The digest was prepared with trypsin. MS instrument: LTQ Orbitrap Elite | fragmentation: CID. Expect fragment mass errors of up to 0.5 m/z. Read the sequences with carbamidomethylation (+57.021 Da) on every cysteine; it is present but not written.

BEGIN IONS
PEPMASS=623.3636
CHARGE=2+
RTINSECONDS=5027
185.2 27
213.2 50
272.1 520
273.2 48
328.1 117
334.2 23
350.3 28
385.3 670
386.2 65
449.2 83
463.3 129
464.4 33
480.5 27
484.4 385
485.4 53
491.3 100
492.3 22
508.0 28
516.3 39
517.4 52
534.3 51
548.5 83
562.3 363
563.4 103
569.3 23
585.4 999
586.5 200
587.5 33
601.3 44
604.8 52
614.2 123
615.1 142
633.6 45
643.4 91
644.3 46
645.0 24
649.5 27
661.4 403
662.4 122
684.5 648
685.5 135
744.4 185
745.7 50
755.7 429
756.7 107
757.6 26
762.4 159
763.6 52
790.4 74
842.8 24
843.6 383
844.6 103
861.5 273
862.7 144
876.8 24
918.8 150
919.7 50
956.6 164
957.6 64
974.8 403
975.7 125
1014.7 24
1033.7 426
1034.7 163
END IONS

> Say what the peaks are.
{"y2": 272.1, "y3": 385.3, "y4": 484.4, "y5": 585.4, "y6": 684.5, "y7": 755.7, "y8": 918.8, "y9": 1033.7, "y9^2": 517.4, "b2": 213.2, "b3": 328.1, "b4": 491.3, "b5": 562.3, "b6": 661.4, "b7": 762.4, "b8": 861.5, "b6-H2O": 643.4, "b7-H2O": 744.4, "b8-H2O": 843.6, "b9-H2O": 956.6, "a2": 185.2, "a4": 463.3, "a5": 534.3, "precursor-H2O^2": 614.2, "y3 M+1": 386.2, "y4 M+1": 485.4, "b4 M+1": 492.3, "b5 M+1": 563.4, "y5 M+1": 586.5, "b6-H2O M+1": 644.3, "b6 M+1": 662.4, "y6 M+1": 685.5, "y7 M+1": 756.7, "b7 M+1": 763.6, "b8-H2O M+1": 844.6, "b8 M+1": 862.7, "y8 M+1": 919.7, "y9 M+1": 1034.7}

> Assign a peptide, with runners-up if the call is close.
1. VLDYAVTVIPR [0.99]

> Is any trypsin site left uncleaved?
None.